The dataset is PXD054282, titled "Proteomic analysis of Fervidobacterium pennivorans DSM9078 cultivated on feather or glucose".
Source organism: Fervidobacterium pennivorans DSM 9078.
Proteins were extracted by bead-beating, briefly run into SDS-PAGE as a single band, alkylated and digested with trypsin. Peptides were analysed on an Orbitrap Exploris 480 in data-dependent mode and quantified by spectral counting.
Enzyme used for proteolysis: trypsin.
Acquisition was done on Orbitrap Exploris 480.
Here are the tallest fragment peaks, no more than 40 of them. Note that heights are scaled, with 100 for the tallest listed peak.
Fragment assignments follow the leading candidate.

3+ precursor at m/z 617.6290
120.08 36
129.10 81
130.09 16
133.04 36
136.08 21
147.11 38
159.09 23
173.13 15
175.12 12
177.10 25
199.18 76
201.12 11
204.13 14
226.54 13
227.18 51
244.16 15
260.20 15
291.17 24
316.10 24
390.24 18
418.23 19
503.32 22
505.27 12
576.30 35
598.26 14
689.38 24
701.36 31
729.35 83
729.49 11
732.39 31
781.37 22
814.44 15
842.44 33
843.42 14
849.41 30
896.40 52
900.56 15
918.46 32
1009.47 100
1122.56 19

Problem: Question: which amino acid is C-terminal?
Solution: Lysine, K.

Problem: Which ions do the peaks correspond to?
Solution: b7 (729.35) | y1-H2O (129.10) | y1 (147.11) | immonium C(cam) (133.04) | y6 (576.30) | b8 (842.44) | a7 (701.36) | y8 (849.41) | y3 (291.17) | y7 (689.38) | y4 (390.24) | y1-NH3 (130.09) | a8 (814.44) | b6-H2O (598.26) | y2 (204.13) | y5 (505.27)

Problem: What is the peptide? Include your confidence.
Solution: ARDDGTIIC[+57.0215]C[+57.0215]IADVSGK
Certainty: near certain
Could also be: n/a

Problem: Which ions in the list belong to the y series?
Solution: y1, y2, y3, y4, y5, y6, y7 and y8.

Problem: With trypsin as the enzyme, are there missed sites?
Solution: Count: 1. Location: after R2.

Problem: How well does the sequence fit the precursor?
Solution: The deviation from the calculated m/z of 617.6294 is -0.6 ppm.